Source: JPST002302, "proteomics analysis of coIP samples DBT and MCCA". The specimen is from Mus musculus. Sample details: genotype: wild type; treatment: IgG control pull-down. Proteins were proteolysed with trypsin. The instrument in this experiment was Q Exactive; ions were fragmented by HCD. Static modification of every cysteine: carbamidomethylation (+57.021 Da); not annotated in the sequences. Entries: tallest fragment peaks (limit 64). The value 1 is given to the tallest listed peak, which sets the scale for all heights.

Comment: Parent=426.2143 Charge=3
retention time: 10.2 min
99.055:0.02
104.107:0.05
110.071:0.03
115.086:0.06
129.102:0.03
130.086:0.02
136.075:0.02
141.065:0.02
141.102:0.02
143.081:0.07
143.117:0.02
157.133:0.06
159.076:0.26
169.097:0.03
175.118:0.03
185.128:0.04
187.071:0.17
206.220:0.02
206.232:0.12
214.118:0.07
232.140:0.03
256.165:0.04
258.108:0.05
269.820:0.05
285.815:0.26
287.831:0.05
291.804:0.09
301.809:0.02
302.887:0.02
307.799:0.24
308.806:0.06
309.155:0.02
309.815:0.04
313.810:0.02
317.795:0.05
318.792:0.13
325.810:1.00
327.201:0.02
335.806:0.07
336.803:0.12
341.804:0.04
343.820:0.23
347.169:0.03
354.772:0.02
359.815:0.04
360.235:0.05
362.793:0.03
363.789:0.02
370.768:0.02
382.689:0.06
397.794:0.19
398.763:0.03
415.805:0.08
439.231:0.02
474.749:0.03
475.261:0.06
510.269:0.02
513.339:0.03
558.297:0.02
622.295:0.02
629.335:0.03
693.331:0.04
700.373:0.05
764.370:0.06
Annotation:
m/z 360.235: y3 +GRK
m/z 475.261: y4 +N(deam)
m/z 622.295: y5 +M(ox)
m/z 693.331: y6 +A
m/z 347.169: y6^2+
m/z 764.370: y7 +A
m/z 382.689: y7^2+
m/z 439.231: y8^2+ +L
m/z 474.749: y9^2+ +A
m/z 510.269: y10^2+ +A
m/z 187.071: b2 +DA
m/z 258.108: b3 +A
m/z 129.102: y1-H2O
m/z 130.086: y1-NH3
m/z 558.297: y5-CH4SO
m/z 629.335: y6-CH4SO
m/z 700.373: y7-CH4SO
m/z 159.076: a2
Call: DAAAALAAM(ox)N(deam)GRK (99%)
PTMs: oxidation on M9 and deamidation on N10
Molecular formula: C51H89N17O19S
Calculated monoisotopic mass: 1275.6241 Da
Precursor error: -2.4 ppm
Explained intensity: 21%
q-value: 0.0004
Protein match: Nucleolysin TIAR (Tial1, P70318)
Location: 77-89
Species: Mus musculus
Observed mass: 1275.621 Da